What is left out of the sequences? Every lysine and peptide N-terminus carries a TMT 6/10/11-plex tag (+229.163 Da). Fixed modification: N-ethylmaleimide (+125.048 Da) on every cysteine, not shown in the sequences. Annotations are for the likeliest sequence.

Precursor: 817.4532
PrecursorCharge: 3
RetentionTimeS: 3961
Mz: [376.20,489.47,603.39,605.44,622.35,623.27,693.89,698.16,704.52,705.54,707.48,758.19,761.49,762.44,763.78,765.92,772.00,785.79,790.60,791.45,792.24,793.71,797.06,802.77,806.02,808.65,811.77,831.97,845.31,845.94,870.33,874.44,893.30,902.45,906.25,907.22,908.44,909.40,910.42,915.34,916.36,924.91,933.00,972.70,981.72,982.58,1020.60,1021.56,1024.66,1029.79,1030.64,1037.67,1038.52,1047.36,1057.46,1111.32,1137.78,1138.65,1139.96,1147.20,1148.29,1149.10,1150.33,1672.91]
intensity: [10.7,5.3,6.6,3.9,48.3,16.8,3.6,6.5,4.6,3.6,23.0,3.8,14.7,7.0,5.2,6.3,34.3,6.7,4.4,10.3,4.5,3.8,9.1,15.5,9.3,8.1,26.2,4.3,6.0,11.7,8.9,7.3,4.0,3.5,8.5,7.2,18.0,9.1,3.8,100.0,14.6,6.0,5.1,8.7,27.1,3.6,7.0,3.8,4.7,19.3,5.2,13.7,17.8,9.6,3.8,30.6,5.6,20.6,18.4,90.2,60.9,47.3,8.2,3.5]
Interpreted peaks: 376.20 is y1, 489.47 is y2, 603.39 is y3, 704.52 is y4, 761.49 is y5, 908.44 is y6, 1037.67 is y7, 698.16 is y8 2+, 791.45 is y9 2+, 915.34 is y11 2+, 1029.79 is y13 2+, 622.35 is b3, 870.33 is b5, 707.48 is b7 2+, 772.00 is b8 2+, 845.94 is b9 2+, 981.72 is b12 2+, 906.25 is y11-H2O 2+, 605.44 is b3-NH3, 1672.91 is b9-NH3, 972.70 is y12 2+ or b12-H2O 2+, 1038.52 is b6-H2O or b13 2+, 811.77 is parent-H2O 3+, 623.27 is b3 isotope, 762.44 is y5 isotope, 909.40 is y6 isotope
Possible identities:
- YNDTFWKEFGTNIK - very high
Elemental formula: C107[13C]12H175N22[15N]3O30
Calculated mass: 2449.3250 Da
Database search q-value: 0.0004
Source protein: Endoplasmin (Hsp90b1, P08113)

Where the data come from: Organism of origin: Mus musculus. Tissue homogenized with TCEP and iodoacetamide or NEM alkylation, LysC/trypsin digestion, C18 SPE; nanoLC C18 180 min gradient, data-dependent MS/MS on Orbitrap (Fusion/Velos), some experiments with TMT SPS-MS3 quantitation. Digestion: trypsin. MS instrument: LTQ Orbitrap Velos | fragmentation: CID. Low-resolution MS/MS; allow 0.5 m/z on fragment masses.